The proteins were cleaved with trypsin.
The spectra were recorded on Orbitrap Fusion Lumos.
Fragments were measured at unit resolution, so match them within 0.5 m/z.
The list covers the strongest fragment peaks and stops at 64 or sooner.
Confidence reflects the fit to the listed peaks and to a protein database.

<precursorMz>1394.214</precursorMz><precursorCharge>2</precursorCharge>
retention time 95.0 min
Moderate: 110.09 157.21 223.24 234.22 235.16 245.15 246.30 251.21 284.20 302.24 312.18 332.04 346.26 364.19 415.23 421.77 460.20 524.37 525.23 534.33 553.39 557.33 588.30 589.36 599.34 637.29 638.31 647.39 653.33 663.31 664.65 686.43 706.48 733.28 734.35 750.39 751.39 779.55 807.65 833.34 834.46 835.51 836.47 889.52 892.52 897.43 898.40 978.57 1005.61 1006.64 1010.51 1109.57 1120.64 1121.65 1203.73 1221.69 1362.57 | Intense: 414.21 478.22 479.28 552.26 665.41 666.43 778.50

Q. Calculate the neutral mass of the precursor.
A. First m/z − 1.00728, then × 2: 2786.413 Da.

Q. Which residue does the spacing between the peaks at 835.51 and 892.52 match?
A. The observed gap, 57.01, agrees with the residue mass of glycine (G), 57.02.

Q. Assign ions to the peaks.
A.
ion	m/z
y2 +SK	234.22
y4 +PM[Oxidation]	478.22
y6 +GQ	663.31
y7 +S	750.39
y8 +F	897.43
y9 +I	1010.51
y10 +V	1109.57
b3 +STL	302.24
b4 +L	415.23
b5 +H	552.26
b6 +L	665.41
b7 +L	778.50
b8 +G	835.51
b9 +G	892.52
b10 +L	1005.61
b11 +D	1120.64
b12 +T	1221.69
b18^2+	889.52
y3-NH3	364.19
y4-H2O	460.20
y5-H2O	588.30
y5-NH3	589.36
y7-NH3	733.28
b3-H2O	284.20
b5-H2O	534.33
b6-H2O	647.39
b12-H2O	1203.73
a5	524.37
a8	807.65
immonium H	110.09
y4 isotope	479.28
b5 isotope	553.39
b6 isotope	666.43
y7 isotope	751.39
b7 isotope	779.55

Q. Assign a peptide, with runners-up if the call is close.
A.
* STLLHLLGGLDTPTSGDVIFSGQPM[Oxidation]SK, probability 99%

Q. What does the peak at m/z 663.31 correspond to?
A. The signal at m/z 663.31 corresponds to y6, namely the last 6 residues (GQPMSK), charge 1+.

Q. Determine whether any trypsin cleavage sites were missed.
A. Zero.

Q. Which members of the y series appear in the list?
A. y2, y4, y6, y7, y8, y9 and y10.

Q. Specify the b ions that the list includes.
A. b3, b4, b5, b6, b7, b8, b9, b10, b11, b12 and b18.